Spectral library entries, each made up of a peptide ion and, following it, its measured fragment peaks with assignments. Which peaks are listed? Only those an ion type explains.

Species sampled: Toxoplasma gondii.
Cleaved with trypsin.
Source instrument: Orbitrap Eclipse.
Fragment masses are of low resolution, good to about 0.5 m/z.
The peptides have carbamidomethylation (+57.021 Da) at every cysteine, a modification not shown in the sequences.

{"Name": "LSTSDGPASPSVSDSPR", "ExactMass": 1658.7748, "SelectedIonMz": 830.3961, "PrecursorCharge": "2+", "ms2": [[1388.79,5,"b15"],[1359.82,4,"y14 iso1"],[1358.77,5,"y14"],[1272.68,8,"y13 iso1"],[1271.68,14,"y13"],[1157.69,15,"y12 iso1"],[1156.67,27,"y12"],[1100.63,15,"y11 iso1"],[1099.61,37,"y11"],[1003.71,4,"y10 iso1"],[1002.56,7,"y10"],[932.49,11,"y9 iso1"],[931.56,38,"y9"],[845.54,27,"y8 iso1"],[844.49,100,"y8"],[821.34,12,"precursor-18^2"],[816.49,7,"b9"],[711.34,4,"b8-18"],[561.31,27,"y5 or b6"],[550.52,10,"y11^2"],[533.42,4,"a6"],[371.19,4,"b4-18"],[359.25,20,"y3"],[284.16,6,"b3-18"],[272.23,6,"y2"],[201.18,7,"b2"],[173.16,5,"a2"]]}
Certainty: 0.99

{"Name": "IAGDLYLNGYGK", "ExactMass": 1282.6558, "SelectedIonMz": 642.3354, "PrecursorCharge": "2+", "ms2": [[1171.70,32,"y11 iso1"],[1170.65,45,"y11"],[1100.59,55,"y10 iso1"],[1099.68,100,"y10"],[927.64,24,"y8"],[815.51,25,"y7 iso1"],[814.53,61,"y7"],[651.57,34,"y6"],[615.36,23,"b6-18"],[538.40,35,"y5"],[442.38,14,"a5"],[424.19,27,"y4"],[357.28,33,"b4"],[329.20,18,"a4"],[204.16,14,"y2"],[185.15,78,"b2"],[157.17,90,"a2"],[147.09,14,"y1"],[136.09,20,"Imm-Y"],[129.12,22,"y1-18"]]}
Certainty: 0.99

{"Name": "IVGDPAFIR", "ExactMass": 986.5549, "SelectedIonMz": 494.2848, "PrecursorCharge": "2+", "ms2": [[874.57,15,"y8"],[776.45,23,"y7 iso1"],[775.51,40,"y7"],[604.40,38,"y5 iso1"],[603.43,100,"y5"],[482.41,10,"b5"],[454.33,7,"a5"],[435.49,10,"y3"],[242.24,8,"a3"],[213.21,14,"b2"],[185.08,62,"a2"],[175.12,35,"y1"],[157.14,9,"y1-18"],[120.14,34,"Imm-F"]]}
Certainty: 0.98

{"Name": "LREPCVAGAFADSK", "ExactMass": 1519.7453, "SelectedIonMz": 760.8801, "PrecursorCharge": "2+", "ms2": [[1288.78,72,"b12 iso1"],[1287.76,82,"b12"],[1122.55,30,"y11"],[954.58,41,"b9"],[883.52,28,"b8"],[756.36,18,"b6 iso1"],[755.30,42,"b6"],[752.24,77,"precursor-18^2"],[695.53,18,"y7"],[567.43,27,"y5"],[420.28,36,"y4"],[349.17,30,"y3"],[253.13,21,"b2-17"],[234.15,100,"y2"],[216.18,25,"y2-18"],[147.10,29,"y1"],[129.17,77,"y1-18"],[120.10,32,"Imm-F"]]}
Certainty: 0.99